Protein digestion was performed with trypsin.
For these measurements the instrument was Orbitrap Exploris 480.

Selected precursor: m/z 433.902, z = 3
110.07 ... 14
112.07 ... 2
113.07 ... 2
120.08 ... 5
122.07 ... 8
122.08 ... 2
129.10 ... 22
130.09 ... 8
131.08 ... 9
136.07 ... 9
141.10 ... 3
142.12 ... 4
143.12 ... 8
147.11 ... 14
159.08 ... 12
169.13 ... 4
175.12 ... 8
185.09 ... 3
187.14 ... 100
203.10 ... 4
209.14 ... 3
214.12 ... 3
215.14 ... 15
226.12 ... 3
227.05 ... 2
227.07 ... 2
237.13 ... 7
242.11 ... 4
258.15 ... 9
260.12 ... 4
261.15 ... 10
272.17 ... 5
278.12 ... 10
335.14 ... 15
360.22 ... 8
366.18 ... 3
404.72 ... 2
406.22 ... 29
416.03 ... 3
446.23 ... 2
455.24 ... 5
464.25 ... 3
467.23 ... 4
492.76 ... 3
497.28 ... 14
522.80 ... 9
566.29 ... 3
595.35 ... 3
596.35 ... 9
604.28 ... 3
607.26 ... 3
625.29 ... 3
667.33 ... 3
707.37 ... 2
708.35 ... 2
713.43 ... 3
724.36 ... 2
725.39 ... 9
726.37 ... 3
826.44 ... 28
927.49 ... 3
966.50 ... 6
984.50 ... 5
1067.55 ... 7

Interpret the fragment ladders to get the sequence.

Taking the precursor at m/z 433.902 with its charge of 3+, we get a neutral mass of 1298.684 Da.

y series, C-terminal end first, starting from the mass of water plus a proton (19.018):
y1 147.11: +128.09 = K
y2 261.15: +114.04 = N
y3 360.22: +99.07 = V
y4 497.28: +137.06 = H
y5 596.35: +99.07 = V
y6 725.39: +129.04 = E
y7 826.44: +101.05 = T
y8 927.49: +101.05 = T
y9 984.50: +57.01 = G
Spacing between the final y ion and MH+: 315.19 = unidentified residues

Reading, N- to C-terminus: <gap 315.19>GTTEVHVNK (unresolved stretches are given as masses).

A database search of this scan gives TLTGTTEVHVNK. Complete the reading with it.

- TLT: calculated 315.179, observed 315.19
Whole peptide: calculated 1298.683 Da, measured 1298.684.

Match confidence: confident, 99%
Matched peaks: Imm-H at 110.07, y1-H2O at 129.10, y1-NH3 at 130.09, y2++ at 131.08, y1 at 147.11, internal TG at 159.08, internal TT-H2O at 185.09, a2 at 187.14, internal TT at 203.10, internal VH-CO at 209.14, internal VN at 214.12, b2 at 215.14, internal VH at 237.13, internal TGT-H2O at 242.11, internal TGT at 260.12, y2 at 261.15, y3 at 360.22, internal EVH at 366.18, y7-H2O++ at 404.72, y8-H2O++ at 455.24, y8++ at 464.25, internal TEVH at 467.23, y9++ at 492.76, y4 at 497.28, y5 at 596.35, y6 at 725.39, y7 at 826.44, y8 at 927.49, y9-H2O at 966.50, y9 at 984.50, y10-H2O at 1067.55